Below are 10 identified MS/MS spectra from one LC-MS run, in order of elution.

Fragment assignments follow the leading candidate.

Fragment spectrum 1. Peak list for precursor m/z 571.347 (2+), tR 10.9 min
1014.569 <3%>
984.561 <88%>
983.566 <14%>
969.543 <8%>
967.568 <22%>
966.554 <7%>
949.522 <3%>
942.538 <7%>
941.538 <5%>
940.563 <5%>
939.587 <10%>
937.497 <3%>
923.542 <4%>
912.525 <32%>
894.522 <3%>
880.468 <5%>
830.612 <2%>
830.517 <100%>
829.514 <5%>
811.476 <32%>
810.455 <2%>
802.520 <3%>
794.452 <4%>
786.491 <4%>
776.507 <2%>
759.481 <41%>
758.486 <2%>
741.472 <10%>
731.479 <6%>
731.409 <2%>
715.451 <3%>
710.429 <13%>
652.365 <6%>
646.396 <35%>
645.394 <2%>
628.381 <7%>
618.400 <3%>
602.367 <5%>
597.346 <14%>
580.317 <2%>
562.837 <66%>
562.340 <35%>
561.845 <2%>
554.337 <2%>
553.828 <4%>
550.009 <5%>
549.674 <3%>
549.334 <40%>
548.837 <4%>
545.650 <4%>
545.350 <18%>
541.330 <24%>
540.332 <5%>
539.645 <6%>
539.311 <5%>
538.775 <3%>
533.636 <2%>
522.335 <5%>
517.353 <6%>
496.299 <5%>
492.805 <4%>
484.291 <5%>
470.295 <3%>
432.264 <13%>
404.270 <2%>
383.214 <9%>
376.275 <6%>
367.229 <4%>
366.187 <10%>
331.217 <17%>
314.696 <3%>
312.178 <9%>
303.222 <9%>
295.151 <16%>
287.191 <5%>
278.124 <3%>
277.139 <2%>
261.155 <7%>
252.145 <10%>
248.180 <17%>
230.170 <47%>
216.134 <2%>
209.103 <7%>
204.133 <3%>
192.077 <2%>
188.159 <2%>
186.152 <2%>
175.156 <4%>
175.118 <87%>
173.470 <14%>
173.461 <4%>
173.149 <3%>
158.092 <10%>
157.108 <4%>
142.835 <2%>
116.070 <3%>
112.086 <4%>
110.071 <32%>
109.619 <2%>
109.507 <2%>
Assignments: 175.12 y1 +R, 312.18 y2 +H, 383.21 y3 +A, 496.30 y4 +I, 597.35 y5 +T, 710.43 y6 +I, 811.48 y7 +T, 331.22 b1 +[+229.1629]-T, 432.26 b2 +T, 545.35 b3 +I, 646.40 b4 +T, 759.48 b5 +I, 830.52 b6 +A, 967.57 b7 +H, 484.29 b7^2, 157.11 y1-18, 158.09 y1-17, 295.15 y2-17, 366.19 y3-17, 580.32 y5-17, 794.45 y7-17, 628.38 b4-18, 741.47 b5-18, 303.22 a1, 404.27 a2, 517.35 a3, 618.40 a4, 731.48 a5, 802.52 a6, 562.34 prec-18^2, 562.84 prec-17^2, 209.10 internal AH, 110.07 H immonium, 112.09 R-17 immonium, 230.17 cleaved tag
Ranking:
* [+229.1629]-TTITIAHR (0.99)
Organism: Chaetomium thermophilum

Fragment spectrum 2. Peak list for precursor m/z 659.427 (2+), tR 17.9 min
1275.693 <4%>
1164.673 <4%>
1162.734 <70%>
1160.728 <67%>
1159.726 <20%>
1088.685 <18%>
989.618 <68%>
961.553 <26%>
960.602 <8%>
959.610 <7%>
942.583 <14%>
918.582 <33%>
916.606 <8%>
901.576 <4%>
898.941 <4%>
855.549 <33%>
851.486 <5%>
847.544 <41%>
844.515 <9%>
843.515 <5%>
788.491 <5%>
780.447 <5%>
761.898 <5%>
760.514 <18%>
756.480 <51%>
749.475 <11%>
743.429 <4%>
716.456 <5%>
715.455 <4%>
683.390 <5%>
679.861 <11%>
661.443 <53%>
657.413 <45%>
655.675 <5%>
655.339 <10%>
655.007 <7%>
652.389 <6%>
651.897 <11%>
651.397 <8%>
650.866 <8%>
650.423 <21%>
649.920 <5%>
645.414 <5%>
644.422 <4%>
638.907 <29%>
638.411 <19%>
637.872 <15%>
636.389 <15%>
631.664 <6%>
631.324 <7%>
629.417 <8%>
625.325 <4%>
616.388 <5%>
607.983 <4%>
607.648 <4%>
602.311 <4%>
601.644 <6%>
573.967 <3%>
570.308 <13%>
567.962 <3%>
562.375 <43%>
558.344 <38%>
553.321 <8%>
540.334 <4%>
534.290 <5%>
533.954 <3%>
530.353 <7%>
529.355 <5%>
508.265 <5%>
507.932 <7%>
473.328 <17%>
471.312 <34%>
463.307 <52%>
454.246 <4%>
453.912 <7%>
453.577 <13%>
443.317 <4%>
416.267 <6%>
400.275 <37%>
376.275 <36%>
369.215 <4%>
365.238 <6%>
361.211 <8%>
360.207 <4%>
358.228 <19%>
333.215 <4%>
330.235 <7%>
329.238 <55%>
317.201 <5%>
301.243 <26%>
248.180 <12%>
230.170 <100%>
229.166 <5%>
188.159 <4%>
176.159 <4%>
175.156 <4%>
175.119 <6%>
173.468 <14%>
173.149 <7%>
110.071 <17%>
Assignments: 376.28 y1 +K[+229.1629], 463.31 y2 +S, 562.38 y3 +V, 661.44 y4 +V, 760.51 y5 +V, 847.54 y6 +S, 918.58 y7 +A, 989.62 y8 +A, 329.24 b1 +[+229.1629]-V, 400.28 b2 +A, 471.31 b3 +A, 558.34 b4 +S, 657.41 b5 +V, 756.48 b6 +V, 855.55 b7 +V, 942.58 b8 +S, 644.42 y4-17, 540.33 b4-18, 301.24 a1, 443.32 a3, 530.35 a4, 629.42 a5, 650.42 prec-18^2, 230.17 cleaved tag
Ranking:
* [+229.1629]-VAASVVVSK[+229.1629] (0.99)
Organism: Chaetomium thermophilum

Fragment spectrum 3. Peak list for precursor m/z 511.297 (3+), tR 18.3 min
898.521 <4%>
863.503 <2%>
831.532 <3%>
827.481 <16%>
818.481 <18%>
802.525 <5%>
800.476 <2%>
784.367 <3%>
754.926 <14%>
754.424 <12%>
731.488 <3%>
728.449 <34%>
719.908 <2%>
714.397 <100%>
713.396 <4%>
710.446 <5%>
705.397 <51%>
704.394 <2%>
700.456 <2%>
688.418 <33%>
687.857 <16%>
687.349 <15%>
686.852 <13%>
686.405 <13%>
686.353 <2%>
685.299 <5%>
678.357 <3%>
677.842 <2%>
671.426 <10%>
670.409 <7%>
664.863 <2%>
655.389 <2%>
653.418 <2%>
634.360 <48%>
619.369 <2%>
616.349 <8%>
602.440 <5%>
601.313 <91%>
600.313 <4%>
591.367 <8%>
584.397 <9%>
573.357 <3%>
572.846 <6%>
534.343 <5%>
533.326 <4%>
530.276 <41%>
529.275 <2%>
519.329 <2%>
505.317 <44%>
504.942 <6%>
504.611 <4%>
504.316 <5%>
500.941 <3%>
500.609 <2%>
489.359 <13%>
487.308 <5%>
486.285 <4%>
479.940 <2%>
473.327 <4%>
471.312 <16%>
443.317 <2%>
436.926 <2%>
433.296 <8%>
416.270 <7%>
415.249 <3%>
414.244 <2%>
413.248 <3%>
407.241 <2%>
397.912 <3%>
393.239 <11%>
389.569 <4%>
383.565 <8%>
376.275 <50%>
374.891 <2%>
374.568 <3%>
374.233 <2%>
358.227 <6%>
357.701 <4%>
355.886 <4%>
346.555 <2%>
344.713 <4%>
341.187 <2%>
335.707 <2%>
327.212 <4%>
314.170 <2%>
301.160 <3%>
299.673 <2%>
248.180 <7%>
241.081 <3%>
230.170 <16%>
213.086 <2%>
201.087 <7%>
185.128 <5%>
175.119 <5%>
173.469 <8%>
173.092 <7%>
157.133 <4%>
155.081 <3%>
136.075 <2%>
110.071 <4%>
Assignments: 376.28 y1 +K[+229.1629], 505.32 y2 +E, 634.36 y3 +E, 705.40 y4 +A, 818.48 y5 +L, 415.25 b2 +[+229.1629]-AN, 530.28 b3 +D, 601.31 b4 +A, 714.40 b5 +I, 827.48 b6 +L, 898.52 b7 +A, 487.31 y2-18, 616.35 y3-18, 800.48 y5-18, 686.41 a5, 157.13 internal AI-28, 173.09 internal AE-28, 185.13 internal AI, 201.09 internal AE, 314.17 internal LAE, 230.17 cleaved tag
Ranking:
* [+229.1629]-ANDAILAEEK[+229.1629] (0.99)
Organism: Chaetomium thermophilum

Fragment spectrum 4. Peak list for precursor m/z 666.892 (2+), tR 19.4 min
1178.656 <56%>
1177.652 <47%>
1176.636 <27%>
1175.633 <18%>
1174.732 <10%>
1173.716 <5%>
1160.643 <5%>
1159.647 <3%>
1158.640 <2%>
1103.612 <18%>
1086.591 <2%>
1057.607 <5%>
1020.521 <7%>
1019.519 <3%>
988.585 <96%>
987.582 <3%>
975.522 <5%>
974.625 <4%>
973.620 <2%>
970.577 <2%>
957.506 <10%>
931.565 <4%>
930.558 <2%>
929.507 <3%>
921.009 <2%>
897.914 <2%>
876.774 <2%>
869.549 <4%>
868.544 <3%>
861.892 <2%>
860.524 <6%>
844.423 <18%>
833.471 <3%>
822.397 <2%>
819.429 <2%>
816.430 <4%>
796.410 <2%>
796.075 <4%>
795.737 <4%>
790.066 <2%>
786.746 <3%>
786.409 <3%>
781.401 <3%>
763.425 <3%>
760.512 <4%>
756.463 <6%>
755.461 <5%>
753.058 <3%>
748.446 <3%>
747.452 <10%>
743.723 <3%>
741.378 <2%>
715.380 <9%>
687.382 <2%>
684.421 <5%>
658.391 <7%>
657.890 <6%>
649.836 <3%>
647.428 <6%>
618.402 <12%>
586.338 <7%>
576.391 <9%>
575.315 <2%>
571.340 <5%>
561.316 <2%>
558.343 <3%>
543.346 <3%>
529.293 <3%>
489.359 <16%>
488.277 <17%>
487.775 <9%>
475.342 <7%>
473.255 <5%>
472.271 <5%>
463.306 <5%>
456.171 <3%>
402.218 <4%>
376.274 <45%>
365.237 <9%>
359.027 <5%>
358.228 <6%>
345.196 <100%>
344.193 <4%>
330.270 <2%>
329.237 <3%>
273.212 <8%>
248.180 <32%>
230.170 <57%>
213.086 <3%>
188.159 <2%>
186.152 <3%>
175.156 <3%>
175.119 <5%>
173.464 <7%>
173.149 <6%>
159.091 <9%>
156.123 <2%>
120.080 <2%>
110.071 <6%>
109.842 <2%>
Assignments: 376.27 y1 +K[+229.1629], 489.36 y2 +L, 618.40 y3 +E, 860.52 y5 +IE, 931.57 y6 +A, 988.59 y7 +G, 345.20 b1 +[+229.1629]-D, 402.22 b2 +G, 473.26 b3 +A, 586.34 b4 +I, 715.38 b5 +E, 844.42 b6 +E, 957.51 b7 +L, 970.58 y7-18, 558.34 a4, 687.38 a5, 816.43 a6, 929.51 a7, 657.89 prec-18^2, 230.17 cleaved tag, 658.39 prec-18^2 13C
Ranking:
* [+229.1629]-DGAIEELK[+229.1629] (0.99)
Organism: Chaetomium thermophilum
Likely co-fragmented peptide: [+229.1629]-QNVIALSK[+229.1629] (2+), giving 463.31 y2, 472.27 b2, 571.34 b3, 576.39 y3, 647.43 y4, 684.42 b4, 755.46 b5, 760.51 y5, 868.54 b6, 973.62 y7

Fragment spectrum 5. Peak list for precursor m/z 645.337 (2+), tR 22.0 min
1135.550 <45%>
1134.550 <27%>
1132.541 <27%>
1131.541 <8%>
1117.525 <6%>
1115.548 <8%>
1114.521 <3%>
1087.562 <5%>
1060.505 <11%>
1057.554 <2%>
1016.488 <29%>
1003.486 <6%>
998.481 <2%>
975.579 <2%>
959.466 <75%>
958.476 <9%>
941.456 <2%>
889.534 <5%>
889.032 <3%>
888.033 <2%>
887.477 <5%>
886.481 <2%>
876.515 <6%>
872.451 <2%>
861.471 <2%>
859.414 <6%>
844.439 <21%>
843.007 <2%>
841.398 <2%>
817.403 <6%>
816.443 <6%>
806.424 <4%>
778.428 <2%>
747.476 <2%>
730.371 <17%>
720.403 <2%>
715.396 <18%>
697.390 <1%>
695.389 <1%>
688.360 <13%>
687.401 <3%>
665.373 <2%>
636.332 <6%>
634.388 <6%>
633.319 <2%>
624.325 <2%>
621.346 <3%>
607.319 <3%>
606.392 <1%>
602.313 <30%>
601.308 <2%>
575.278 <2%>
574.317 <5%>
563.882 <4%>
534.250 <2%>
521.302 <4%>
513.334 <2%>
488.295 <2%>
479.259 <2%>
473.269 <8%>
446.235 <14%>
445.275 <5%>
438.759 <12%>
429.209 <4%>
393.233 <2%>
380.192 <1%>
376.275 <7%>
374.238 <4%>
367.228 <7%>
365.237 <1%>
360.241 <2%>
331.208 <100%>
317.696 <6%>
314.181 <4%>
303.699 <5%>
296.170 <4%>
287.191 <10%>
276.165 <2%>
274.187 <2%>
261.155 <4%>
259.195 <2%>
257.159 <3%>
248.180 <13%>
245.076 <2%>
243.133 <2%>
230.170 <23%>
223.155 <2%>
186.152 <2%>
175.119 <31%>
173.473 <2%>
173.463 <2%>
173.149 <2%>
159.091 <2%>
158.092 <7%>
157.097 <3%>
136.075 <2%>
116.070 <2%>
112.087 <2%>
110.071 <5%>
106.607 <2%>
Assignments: 175.12 y1 +R, 274.19 y2 +V, 331.21 y3 +G, 446.24 y4 +D, 575.28 y5 +E, 688.36 y6 +L, 817.40 y7 +E, 1003.49 y8 +W, 287.19 b1 +[+229.1629]-G, 473.27 b2 +W, 602.31 b3 +E, 715.40 b4 +L, 844.44 b5 +E, 959.47 b6 +D, 1016.49 b7 +G, 1115.55 b8 +V, 158.09 y1-17, 257.16 y2-17, 314.18 y3-17, 429.21 y4-17, 697.39 b4-18, 941.46 b6-18, 998.48 b7-18, 259.20 a1, 445.28 a2, 574.32 a3, 687.40 a4, 816.44 a5, 1087.56 a8, 636.33 prec-18^2, 157.10 internal GV, 243.13 internal EL, 245.08 internal ED, 112.09 R-17 immonium, 159.09 W immonium, 230.17 cleaved tag
Ranking:
* [+229.1629]-GWELEDGVR (0.99)
Organism: Chaetomium thermophilum
Likely co-fragmented peptide: [+229.1629]-HPGILEVVEPVEETR (3+), giving 276.17 y2, 521.30 b3, 534.25 y4, 633.32 y5, 634.39 b4, 730.37 y6, 859.41 y7, 876.52 b6, 958.48 y8, 975.58 b7, 1057.55 y9

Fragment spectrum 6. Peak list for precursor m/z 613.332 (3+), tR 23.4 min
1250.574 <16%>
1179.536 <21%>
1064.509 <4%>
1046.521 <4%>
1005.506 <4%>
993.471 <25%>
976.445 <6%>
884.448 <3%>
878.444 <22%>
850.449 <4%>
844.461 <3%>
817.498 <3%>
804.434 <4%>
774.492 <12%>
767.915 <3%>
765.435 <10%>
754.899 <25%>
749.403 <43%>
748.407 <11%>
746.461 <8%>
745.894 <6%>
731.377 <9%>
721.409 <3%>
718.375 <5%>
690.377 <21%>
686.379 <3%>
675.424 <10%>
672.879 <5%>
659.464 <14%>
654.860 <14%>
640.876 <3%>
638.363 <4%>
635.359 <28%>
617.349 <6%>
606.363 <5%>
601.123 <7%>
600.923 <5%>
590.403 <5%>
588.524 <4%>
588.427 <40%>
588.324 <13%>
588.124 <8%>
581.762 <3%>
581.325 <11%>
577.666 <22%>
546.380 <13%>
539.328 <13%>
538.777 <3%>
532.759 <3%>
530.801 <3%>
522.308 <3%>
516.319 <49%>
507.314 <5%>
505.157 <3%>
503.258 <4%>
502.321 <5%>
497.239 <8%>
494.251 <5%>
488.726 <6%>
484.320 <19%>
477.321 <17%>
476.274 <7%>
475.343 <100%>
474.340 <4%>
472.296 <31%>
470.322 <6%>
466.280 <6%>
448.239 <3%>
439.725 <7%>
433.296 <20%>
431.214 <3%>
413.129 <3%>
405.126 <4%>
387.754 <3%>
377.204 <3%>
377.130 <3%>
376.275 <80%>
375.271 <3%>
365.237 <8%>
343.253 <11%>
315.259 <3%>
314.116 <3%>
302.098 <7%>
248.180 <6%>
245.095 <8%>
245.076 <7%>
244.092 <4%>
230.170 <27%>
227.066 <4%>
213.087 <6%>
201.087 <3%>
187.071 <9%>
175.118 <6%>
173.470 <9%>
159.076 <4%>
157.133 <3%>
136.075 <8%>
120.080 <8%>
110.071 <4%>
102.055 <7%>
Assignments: 376.28 y1 +K[+229.1629], 475.34 y2 +V, 588.43 y3 +L, 659.46 y4 +A, 774.49 y5 +D, 343.25 b1 +[+229.1629]-I, 472.30 b2 +E, 635.36 b3 +Y, 749.40 b4 +N, 878.44 b5 +E, 993.47 b6 +D, 1064.51 b7 +A, 1179.54 b8 +D, 1250.57 b9 +A, 617.35 b3-18, 976.45 b6-17, 315.26 a1, 721.41 a4, 850.45 a5, 159.08 internal DA-28, 187.07 internal DA, 227.07 internal ED-18, 244.09 internal NE, 245.08 internal ED, 302.10 internal DAD, 102.06 E immonium, 136.08 Y immonium, 230.17 cleaved tag
Ranking:
* [+229.1629]-IEYNEDADALVK[+229.1629] (0.90)
Organism: Chaetomium thermophilum

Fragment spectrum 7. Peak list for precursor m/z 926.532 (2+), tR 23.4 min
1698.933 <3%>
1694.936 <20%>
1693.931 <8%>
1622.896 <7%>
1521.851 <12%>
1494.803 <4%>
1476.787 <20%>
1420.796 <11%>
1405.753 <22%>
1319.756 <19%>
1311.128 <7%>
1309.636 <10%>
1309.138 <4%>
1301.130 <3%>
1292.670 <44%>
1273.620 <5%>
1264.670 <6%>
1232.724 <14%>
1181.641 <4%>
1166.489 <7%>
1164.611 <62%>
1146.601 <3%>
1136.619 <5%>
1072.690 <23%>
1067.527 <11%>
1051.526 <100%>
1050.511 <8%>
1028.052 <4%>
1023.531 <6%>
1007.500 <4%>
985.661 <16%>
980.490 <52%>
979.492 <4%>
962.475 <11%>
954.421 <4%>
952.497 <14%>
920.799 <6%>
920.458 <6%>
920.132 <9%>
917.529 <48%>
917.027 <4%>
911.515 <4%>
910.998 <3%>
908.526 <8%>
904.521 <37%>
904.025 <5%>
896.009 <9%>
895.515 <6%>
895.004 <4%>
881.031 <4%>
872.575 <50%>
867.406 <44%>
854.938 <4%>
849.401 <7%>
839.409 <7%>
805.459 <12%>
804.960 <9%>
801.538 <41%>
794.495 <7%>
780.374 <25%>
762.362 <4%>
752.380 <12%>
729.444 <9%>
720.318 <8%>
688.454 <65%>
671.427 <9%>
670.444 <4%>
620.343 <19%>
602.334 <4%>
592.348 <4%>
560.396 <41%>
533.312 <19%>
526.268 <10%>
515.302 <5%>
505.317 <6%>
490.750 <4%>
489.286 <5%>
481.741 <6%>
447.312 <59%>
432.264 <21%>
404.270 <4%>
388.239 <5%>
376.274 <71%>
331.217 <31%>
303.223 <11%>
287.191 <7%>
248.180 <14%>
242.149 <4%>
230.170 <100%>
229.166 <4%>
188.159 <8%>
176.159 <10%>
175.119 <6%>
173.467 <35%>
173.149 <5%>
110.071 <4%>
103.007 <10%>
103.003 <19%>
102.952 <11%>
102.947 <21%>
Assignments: 376.27 y1 +K[+229.1629], 447.31 y2 +A, 560.40 y3 +L, 688.45 y4 +Q, 801.54 y5 +I, 872.58 y6 +A, 985.66 y7 +L, 1072.69 y8 +S, 1232.72 y9 +C[+57.0215], 1319.76 y10 +S, 1420.80 y11 +T, 1521.85 y12 +T, 331.22 b1 +[+229.1629]-T, 432.26 b2 +T, 533.31 b3 +T, 620.34 b4 +S, 780.37 b5 +C[+57.0215], 867.41 b6 +S, 980.49 b7 +L, 1051.53 b8 +A, 1164.61 b9 +I, 1292.67 b10 +Q, 1405.75 b11 +L, 1476.79 b12 +A, 670.44 y4-18, 671.43 y4-17, 515.30 b3-18, 602.33 b4-18, 762.36 b5-18, 849.40 b6-18, 962.48 b7-18, 1146.60 b9-18, 303.22 a1, 404.27 a2, 505.32 a3, 592.35 a4, 752.38 a5, 839.41 a6, 952.50 a7, 1023.53 a8, 1136.62 a9, 1264.67 a10, 917.53 prec-18^2, 242.15 internal IQ, 230.17 cleaved tag
Ranking:
* [+229.1629]-TTTSC[+57.0215]SLAIQLAK[+229.1629] (0.99)
Organism: Chaetomium thermophilum

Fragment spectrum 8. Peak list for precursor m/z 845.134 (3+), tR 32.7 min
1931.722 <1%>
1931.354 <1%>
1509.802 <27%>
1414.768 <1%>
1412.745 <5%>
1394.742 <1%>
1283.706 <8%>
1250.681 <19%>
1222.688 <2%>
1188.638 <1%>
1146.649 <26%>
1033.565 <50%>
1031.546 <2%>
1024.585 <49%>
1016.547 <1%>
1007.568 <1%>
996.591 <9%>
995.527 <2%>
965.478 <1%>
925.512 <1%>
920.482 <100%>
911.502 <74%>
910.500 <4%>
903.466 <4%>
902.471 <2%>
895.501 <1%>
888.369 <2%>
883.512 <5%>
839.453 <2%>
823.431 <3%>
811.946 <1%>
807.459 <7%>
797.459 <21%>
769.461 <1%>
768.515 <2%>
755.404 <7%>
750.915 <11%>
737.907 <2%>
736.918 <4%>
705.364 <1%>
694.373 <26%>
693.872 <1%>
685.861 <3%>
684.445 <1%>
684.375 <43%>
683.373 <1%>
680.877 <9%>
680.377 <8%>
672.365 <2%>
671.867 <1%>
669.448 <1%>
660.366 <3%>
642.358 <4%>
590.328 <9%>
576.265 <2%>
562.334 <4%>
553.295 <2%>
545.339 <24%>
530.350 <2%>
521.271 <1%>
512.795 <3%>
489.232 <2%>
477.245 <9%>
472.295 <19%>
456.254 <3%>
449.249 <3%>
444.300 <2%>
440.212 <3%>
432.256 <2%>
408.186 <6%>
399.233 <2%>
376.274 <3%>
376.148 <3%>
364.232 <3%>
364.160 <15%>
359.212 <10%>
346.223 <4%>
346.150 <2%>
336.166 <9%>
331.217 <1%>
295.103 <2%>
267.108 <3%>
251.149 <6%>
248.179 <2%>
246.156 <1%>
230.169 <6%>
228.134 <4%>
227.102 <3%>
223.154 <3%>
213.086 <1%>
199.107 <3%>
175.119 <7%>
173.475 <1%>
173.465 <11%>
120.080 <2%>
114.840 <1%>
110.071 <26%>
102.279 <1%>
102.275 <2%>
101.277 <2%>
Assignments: 175.12 y1 +R, 246.16 y2 +A, 432.26 y4 +SV, 545.34 y5 +L, 660.37 y6 +D, 823.43 y7 +Y, 920.48 y8 +P, 1033.57 y9 +L, 1146.65 y10 +L, 1283.71 y11 +H, 642.36 y11^2, 1412.75 y12 +E, 1509.80 y13 +P, 755.40 y13^2, 811.95 y14^2 +I, 925.51 y16^2 +IN, 1031.55 y18^2 +PD, 359.21 b1 +[+229.1629]-E, 472.30 b2 +L, 684.38 b4 +PD, 797.46 b5 +I, 911.50 b6 +N, 1024.59 b7 +I, 1250.68 b9 +PE, 694.37 b10^2 +H, 750.92 b11^2 +L, 807.46 b12^2 +L, 902.47 y8-18, 1016.55 y9-17, 1394.74 y12-18, 685.86 b10-17^2, 331.22 a1, 444.30 a2, 769.46 a5, 883.51 a6, 996.59 a7, 1222.69 a9, 839.45 prec-17^3, 199.11 internal PE-28, 213.09 internal PD, 223.15 internal HL-28, 227.10 internal PE, 228.13 internal IN, 251.15 internal HL, 267.11 internal EH, 346.15 internal PEH-18, 364.16 internal PEH, 364.23 internal HLL, 376.15 internal PYD, 440.21 internal PDIN, 477.25 internal IPEH, 489.23 internal LPYD, 553.30 internal PDINI, 576.27 internal PYDLS, 590.33 internal PEHLL, 110.07 H immonium, 230.17 cleaved tag
Ranking:
* [+229.1629]-ELPDINIPEHLLPYDLSVAR (0.99)
Organism: Chaetomium thermophilum

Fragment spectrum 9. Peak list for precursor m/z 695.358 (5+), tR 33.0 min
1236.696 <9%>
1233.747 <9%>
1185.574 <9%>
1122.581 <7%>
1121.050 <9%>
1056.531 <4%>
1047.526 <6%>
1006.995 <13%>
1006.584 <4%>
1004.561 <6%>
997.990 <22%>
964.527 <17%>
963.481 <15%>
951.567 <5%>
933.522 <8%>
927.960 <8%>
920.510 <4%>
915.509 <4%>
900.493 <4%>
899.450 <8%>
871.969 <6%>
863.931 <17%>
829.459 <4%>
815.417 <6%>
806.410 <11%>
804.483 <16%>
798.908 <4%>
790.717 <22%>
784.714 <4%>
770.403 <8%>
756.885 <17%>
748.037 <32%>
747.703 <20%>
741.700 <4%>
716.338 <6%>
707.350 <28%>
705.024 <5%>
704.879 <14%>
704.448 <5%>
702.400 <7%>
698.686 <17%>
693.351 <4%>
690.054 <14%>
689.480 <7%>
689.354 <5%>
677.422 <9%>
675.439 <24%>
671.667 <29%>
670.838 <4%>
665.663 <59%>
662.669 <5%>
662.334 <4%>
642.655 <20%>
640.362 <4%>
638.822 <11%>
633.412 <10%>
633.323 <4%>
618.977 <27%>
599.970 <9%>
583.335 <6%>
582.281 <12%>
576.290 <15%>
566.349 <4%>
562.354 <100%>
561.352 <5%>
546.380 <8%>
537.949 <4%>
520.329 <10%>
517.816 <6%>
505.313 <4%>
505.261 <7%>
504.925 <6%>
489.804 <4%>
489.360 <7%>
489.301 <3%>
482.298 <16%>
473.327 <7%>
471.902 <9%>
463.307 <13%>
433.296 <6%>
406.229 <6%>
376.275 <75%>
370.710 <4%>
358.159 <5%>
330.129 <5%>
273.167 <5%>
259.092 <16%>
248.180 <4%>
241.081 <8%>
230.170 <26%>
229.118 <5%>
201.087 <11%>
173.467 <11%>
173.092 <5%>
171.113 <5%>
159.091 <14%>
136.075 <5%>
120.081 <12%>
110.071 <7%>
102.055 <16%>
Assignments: 376.28 y1 +K[+229.1629], 562.35 y2 +W, 675.44 y3 +I, 804.48 y4 +E, 933.52 y5 +E, 1004.56 y6 +A, 582.28 b7^2, 638.82 b8^2 +L, 707.35 b9^2 +H, 471.90 b9^3, 756.89 b10^2 +V, 504.93 b10^3, 537.95 b11^3 +V, 863.93 b12^2 +D, 576.29 b12^3, 899.45 b13^2 +A, 599.97 b13^3, 927.96 b14^2 +G, 618.98 b14^3, 963.48 b15^2 +A, 642.66 b15^3, 1007.00 b16^2 +S, 671.67 b16^3, 1056.53 b17^2 +V, 1121.05 b18^2 +E, 747.70 b18^3, 1185.57 b19^2 +E, 790.72 b19^3, 273.17 y2-17^2, 915.51 y5-18, 997.99 b16-18^2, 1047.53 b17-18^2, 171.11 internal VA, 173.09 internal AE-28, 201.09 internal AE, 229.12 internal DL, 241.08 internal EE-18, 259.09 internal EE, 330.13 internal AEE, 358.16 internal EDL, 102.06 E immonium, 110.07 H immonium, 120.08 F immonium, 159.09 W immonium, 230.17 cleaved tag, 505.26 b10^3 13C, 748.04 b18^3 13C
Ranking:
* [+229.1629]-FRQEEEDLHVVDAGASVEEVAEEIWK[+229.1629] (0.99)
Organism: Chaetomium thermophilum

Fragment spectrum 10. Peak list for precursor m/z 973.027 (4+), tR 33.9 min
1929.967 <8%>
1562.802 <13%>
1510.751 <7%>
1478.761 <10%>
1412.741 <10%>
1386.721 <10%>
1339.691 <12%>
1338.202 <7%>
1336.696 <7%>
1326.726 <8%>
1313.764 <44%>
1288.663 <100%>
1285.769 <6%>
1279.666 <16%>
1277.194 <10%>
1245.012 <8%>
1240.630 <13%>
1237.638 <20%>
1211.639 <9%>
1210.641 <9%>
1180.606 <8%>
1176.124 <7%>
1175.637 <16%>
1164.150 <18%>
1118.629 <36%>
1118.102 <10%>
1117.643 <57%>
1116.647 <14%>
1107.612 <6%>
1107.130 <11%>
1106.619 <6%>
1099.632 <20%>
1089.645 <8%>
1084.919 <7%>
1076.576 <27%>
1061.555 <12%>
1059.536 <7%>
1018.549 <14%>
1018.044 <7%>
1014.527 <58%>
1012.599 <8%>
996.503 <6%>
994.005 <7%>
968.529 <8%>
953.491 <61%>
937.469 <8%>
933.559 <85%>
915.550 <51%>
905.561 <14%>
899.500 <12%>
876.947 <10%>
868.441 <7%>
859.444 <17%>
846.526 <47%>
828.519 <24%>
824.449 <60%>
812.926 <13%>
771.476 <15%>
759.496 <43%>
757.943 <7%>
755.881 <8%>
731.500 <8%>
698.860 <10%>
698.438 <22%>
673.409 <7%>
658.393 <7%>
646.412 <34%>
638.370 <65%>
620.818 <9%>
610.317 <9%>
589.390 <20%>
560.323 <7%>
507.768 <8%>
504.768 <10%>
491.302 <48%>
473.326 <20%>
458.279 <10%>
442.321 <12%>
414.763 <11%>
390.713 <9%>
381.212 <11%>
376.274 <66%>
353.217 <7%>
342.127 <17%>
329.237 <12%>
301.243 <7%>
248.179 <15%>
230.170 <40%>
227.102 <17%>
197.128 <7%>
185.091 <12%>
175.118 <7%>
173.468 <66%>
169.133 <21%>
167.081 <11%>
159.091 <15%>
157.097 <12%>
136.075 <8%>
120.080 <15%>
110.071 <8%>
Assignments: 376.27 y1 +K[+229.1629], 491.30 y2 +D, 638.37 y3 +F, 824.45 y4 +W, 953.49 y5 +E, 1180.61 y7 +NI, 1237.64 y8 +G, 1336.70 y9 +V, 1562.80 y11 +PE, 1018.04 y13^2 +K[+229.1629]D, 1061.56 y14^2 +S, 1118.10 y15^2 +L, 1288.66 y18^2 +PED, 859.44 y18^3, 1338.20 y19^2 +V, 1386.72 y20^2 +P, 1478.76 y22^2 +PS, 329.24 b1 +[+229.1629]-V, 442.32 b2 +L, 589.39 b3 +F, 646.41 b4 +G, 759.50 b5 +L, 846.53 b6 +S, 933.56 b7 +S, 1117.64 b9 +PS, 1313.76 b11 +PV, 1164.15 b18^2, 1277.19 b20^2 +PE, 1326.73 b21^2 +V, 610.32 y8-18^2, 1279.67 y18-18^2, 828.52 b6-18, 915.55 b7-18, 1012.60 b8-18, 1099.63 b9-18, 301.24 a1, 731.50 a5, 905.56 a7, 1089.65 a9, 1285.77 a11, 968.53 prec-18^4, 157.10 internal VG, 167.08 internal SP-18, 169.13 internal PV-28, 185.09 internal SP, 197.13 internal PV, 227.10 internal PE, 342.13 internal PED, 381.21 internal PSPV, 560.32 internal SK[+229.1629]D, 673.41 internal DLSK[+229.1629], 899.50 internal PEDLSK[+229.1629], 120.08 F immonium, 159.09 W immonium, 230.17 cleaved tag, 1018.55 y13^2 13C
Ranking:
* [+229.1629]-VLFGLSSPSPVPEDLSK[+229.1629]DPEVGNIEWFDK[+229.1629] (0.99)
Organism: Chaetomium thermophilum

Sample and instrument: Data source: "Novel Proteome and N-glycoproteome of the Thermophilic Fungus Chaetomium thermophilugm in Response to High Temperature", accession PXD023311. Sample source (organism): Thermochaetoides thermophila. The sample was digested using trypsin. Spectra from Q Exactive Plus, fragmentation method HCD.